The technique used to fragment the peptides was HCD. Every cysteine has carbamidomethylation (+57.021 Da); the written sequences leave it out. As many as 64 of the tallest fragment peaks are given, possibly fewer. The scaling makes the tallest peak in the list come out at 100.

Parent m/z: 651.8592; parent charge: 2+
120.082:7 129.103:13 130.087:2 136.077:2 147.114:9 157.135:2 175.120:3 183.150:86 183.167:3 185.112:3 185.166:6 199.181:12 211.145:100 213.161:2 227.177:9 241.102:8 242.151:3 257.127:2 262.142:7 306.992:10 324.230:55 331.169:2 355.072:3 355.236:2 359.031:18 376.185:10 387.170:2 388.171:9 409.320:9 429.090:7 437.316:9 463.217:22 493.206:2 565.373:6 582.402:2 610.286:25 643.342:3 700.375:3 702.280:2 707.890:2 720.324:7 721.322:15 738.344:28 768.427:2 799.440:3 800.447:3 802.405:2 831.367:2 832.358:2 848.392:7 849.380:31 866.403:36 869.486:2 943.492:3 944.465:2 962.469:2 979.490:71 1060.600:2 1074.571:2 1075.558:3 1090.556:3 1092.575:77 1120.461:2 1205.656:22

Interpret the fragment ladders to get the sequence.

The precursor has m/z 651.8592 and charge 2+, which gives a neutral mass of 1301.704 Da.

y fragments, read from the C-terminus, starting with one water and one proton (19.018):
y1 147.114: +128.096 = K
y2 262.142: +115.028 = D
y3 376.185: +114.043 = N
y4 463.217: +87.032 = S
y5 610.286: +147.069 = F
y6 738.344: +128.058 = Q
y7 866.403: +128.059 = Q
y8 979.490: +113.087 = L/I
y9 1092.575: +113.085 = L/I
y10 1205.656: +113.081 = L/I
What remains between the final y ion and the whole peptide (MH+)? 97.06 = P

b fragments, read from the N-terminus, starting with one proton (1.007):
b2 211.145: +210.138 = a mass that would fit L/I + P
b3 324.230: +113.085 = L/I
b4 437.316: +113.086 = L/I
b5 565.373: +128.057 = Q

Spectrum assigned to PLLLQQFSNDK (calc. 1301.698 Da). Telling L from I takes more than these masses.

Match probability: 0.99
Fragment ions: y1 (147.11), y2 (262.14), y3 (376.19), y4 (463.22), y5 (610.29), y6 (738.34), y7 (866.40), y8 (979.49), y9 (1092.58), y10 (1205.66), b2 (211.15), b3 (324.23), b4 (437.32), b5 (565.37), y1-H2O (129.10), y1-NH3 (130.09), y6-NH3 (721.32), y7-H2O (848.39), y7-NH3 (849.38), y8-NH3 (962.47), y9-H2O (1074.57), a2 (183.15), a4 (409.32), parent-NH3²⁺ (643.34), internal LL-CO (199.18), internal LL (227.18), internal LQ (242.15), internal QQ (257.13), internal LLQ (355.24), imm(F) (120.08)